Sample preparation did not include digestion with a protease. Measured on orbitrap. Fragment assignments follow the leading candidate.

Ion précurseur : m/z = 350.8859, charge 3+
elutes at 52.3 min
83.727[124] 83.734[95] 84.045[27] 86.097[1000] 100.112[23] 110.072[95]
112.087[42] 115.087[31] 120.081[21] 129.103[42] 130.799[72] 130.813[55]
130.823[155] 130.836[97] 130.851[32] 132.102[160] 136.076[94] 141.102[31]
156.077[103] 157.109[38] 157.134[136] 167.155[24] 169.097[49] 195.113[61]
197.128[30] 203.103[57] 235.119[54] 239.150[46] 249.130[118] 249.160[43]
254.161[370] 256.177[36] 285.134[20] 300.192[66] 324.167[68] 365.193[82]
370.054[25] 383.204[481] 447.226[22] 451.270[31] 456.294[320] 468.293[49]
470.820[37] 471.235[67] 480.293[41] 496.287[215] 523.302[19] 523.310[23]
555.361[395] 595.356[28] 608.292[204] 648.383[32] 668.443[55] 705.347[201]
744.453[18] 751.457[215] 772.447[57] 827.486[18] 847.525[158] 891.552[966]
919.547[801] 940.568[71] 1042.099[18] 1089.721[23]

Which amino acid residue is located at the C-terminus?
L/I, leucine or isoleucine.

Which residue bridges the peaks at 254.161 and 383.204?
A difference of 129.043 is observed; it matches glutamate (E), residue mass 129.043.

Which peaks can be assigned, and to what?
E-H2O immonium at 84.045, L/I immonium at 86.097, R-NH3 immonium at 112.087, y1 at 132.102, internal PA-CO at 141.102, internal PA at 169.097, b2 at 254.161, internal VR at 256.177, y3 at 300.192, b3-H2O at 365.193, b3 at 383.204, b8-H2O 2+ at 451.270, y4 at 456.294, a4 at 468.293, b4 at 496.287, y5 at 555.361, b5 at 595.356, y6 at 668.443, b6 at 751.457, a8 at 891.552, b8 at 919.547

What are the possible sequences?
RPELVRPAL 99%

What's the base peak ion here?
For m/z 86.097, the assignment is L/I immonium: the immonium ion of leucine or isoleucine.